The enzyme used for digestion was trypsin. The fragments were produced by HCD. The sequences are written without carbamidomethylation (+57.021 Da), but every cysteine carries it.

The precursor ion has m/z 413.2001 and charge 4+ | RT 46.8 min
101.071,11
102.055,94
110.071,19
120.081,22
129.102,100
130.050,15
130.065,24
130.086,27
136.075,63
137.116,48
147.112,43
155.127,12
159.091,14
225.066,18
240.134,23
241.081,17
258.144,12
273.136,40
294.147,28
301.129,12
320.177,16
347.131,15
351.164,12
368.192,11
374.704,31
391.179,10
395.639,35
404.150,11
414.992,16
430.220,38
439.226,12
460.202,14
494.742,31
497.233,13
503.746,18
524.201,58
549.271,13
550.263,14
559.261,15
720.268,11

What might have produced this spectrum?
EKQEEEEAKCLEK
Confidence: 0.99
Close rivals: none in contention

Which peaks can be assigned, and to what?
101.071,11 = imm(Q)
102.055,94 = a1
110.071,19 = none
120.081,22 = none
129.102,100 = y1-H2O
130.050,15 = none
130.065,24 = none
130.086,27 = y1-NH3
136.075,63 = none
137.116,48 = none
147.112,43 = y1
155.127,12 = none
159.091,14 = none
225.066,18 = none
240.134,23 = b2-H2O
241.081,17 = none
258.144,12 = b2
273.136,40 = none
294.147,28 = none
301.129,12 = none
320.177,16 = none
347.131,15 = none
351.164,12 = none
368.192,11 = b3-H2O
374.704,31 = y6^2+
391.179,10 = none
395.639,35 = none
404.150,11 = none
414.992,16 = none
430.220,38 = y7-H2O^2+
439.226,12 = y7^2+
460.202,14 = none
494.742,31 = y8-H2O^2+
497.233,13 = b4-H2O
503.746,18 = y8^2+
524.201,58 = none
549.271,13 = y4
550.263,14 = none
559.261,15 = y9-H2O^2+
720.268,11 = none

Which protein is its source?
E3 ubiquitin-protein ligase HUWE1 (HUWE1, Q7Z6Z7), residues 1412 to 1424.

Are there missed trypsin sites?
The sequence shows 2: after K2 and K9.